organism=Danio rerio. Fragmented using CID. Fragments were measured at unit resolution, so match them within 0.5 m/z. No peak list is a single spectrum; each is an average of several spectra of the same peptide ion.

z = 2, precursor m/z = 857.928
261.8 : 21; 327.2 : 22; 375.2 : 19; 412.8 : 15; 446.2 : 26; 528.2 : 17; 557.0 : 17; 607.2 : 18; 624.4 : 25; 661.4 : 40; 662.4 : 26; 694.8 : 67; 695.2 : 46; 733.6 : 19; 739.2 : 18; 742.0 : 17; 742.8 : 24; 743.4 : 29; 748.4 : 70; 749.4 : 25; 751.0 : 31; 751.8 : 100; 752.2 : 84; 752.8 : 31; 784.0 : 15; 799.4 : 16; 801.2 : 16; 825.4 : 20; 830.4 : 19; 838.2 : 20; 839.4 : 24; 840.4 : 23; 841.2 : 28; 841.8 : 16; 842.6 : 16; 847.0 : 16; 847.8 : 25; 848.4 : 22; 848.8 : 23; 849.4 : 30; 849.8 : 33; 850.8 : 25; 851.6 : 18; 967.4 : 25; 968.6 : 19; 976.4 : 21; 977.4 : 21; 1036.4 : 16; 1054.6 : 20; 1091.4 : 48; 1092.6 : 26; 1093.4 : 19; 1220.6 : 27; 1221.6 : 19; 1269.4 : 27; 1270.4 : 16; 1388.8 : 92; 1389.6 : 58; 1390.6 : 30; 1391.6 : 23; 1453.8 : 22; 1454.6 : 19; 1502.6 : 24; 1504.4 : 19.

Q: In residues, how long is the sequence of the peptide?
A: 16 residues in total.

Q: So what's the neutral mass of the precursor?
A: 1713.841 Da, obtained as 2 × (m/z − 1.00728).

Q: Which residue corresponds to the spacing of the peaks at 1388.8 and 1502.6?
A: With a residue mass of 114.0, asparagine (N) matches the gap of 113.8.

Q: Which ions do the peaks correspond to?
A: 375.2 (y3 +IDK); 446.2 (y4 +A); 661.4 (y6 +SQ); 748.4 (y7 +S); 976.4 (y9 +DL); 1091.4 (y10 +D); 1220.6 (y11 +E); 1388.8 (y13 +PA); 694.8 (y13++); 1502.6 (y14 +N); 751.8 (y14++); 327.2 (b3 +VIN); 624.4 (b6 +PAE); 739.2 (b7 +D); 967.4 (b9 +DL); 1054.6 (b10 +S); 1453.8 (b14); 607.2 (b6-NH3); 1036.4 (b10-H2O); 849.4 (prec-H2O++); 849.8 (prec-NH3++); 749.4 (y7 iso1); 968.6 (b9 iso1); 1092.6 (y10 iso1); 1221.6 (y11 iso1)

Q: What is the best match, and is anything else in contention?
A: VINPAEDDLSSQAIDK
ID confidence: 99%

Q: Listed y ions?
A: y3, y4, y6, y7, y9, y10, y11, y13 and y14.